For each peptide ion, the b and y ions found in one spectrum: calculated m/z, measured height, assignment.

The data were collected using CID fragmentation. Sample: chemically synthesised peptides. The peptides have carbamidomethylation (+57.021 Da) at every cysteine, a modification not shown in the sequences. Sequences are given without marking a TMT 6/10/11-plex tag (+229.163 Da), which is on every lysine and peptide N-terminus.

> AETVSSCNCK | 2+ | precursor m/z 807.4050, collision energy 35
301.207[13] (b(1))
376.276[20] (y(1))
430.250[38] (b(2))
449.210[1] (y(5)²⁺)
531.298[41] (b(3))
536.306[12] (y(2))
542.260[10] (y(7)²⁺)
592.784[6] (y(8)²⁺)
630.366[38] (b(4))
650.349[28] (y(3))
657.305[8] (y(9)²⁺)
717.398[36] (b(5))
897.412[37] (y(5))
964.461[10] (b(7))
984.444[100] (y(6))
1078.504[12] (b(8))
1083.512[30] (y(7))
1184.560[38] (y(8))
1238.534[11] (b(9))
1313.603[31] (y(9))

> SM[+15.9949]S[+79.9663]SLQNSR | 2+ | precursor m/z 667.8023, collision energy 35
262.151[13] (y(2))
317.202[8] (b(1))
352.688[2] (y(6)²⁺)
376.194[25] (y(3))
436.187[3] (y(7)²⁺)
464.238[8] (b(2))
504.252[35] (y(4))
509.705[2] (y(8)²⁺)
617.337[18] (y(5))
631.236[15] (b(3))
704.369[100] (y(6))
718.268[2] (b(4))
831.352[21] (b(5))
871.367[7] (y(7))
959.411[24] (b(6))
1018.402[4] (y(8))
1073.454[10] (b(7))
1160.486[2] (b(8))

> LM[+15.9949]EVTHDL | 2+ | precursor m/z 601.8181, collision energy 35
384.188[9] (y(3))
478.757[17] (b(6)²⁺)
485.235[6] (y(4))
490.290[1] (b(2))
536.271[100] (b(7)²⁺)
584.304[5] (y(5))
619.332[5] (b(3))
718.401[15] (b(4))
819.448[22] (b(5))
956.507[2] (b(6))

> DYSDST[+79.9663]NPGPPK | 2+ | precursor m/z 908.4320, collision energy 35
345.197[10] (b(1))
376.276[13] (y(1))
473.328[10] (y(2))
508.260[7] (b(2))
570.381[39] (y(3))
595.292[4] (b(3))
627.403[20] (y(4))
710.319[59] (b(4))
724.456[100] (y(5))
797.352[6] (b(5))
838.498[56] (y(6))
978.365[4] (b(6))
1019.512[1] (y(7))
1092.408[17] (b(7))
1106.544[16] (y(8))
1189.461[2] (b(8))
1221.571[2] (y(9))
1246.483[14] (b(9))
1308.603[3] (y(10))
1343.535[1] (b(10))
1471.667[5] (y(11))